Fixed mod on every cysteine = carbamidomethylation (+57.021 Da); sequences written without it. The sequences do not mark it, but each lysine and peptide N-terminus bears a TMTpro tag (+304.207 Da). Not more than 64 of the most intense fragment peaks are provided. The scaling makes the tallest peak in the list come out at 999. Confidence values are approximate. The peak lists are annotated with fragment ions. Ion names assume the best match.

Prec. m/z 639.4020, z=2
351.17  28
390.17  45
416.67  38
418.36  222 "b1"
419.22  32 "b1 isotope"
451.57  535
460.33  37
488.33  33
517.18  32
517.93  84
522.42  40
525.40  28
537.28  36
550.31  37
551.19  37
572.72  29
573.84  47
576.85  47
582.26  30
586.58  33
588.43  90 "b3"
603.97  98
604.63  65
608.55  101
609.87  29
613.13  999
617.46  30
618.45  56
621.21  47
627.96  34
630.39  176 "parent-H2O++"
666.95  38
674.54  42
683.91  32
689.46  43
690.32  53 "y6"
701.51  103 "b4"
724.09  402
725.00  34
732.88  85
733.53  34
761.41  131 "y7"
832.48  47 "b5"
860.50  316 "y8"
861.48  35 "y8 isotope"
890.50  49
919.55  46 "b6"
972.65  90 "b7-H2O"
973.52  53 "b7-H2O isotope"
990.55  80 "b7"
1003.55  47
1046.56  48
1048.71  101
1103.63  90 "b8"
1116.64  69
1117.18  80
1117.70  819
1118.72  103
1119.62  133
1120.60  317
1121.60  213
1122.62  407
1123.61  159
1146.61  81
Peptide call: LVALMSAIR [0.99]
Formula: C51[13C]7H105N13[15N]2O14S | Precursor mass error: +2.6 ppm | Explained intensity: 21% | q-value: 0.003 | Neutral mass: 1276.789 Da | Termini: one end was not made by the enzyme | Stretches of unproven order: none

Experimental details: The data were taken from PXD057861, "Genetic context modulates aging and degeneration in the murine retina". Organism of origin: Mus musculus. Cleaved with trypsin. Spectra were acquired by CID fragmentation; the instrument was Orbitrap Eclipse. The fragment scans are low resolution (about ±0.5 m/z).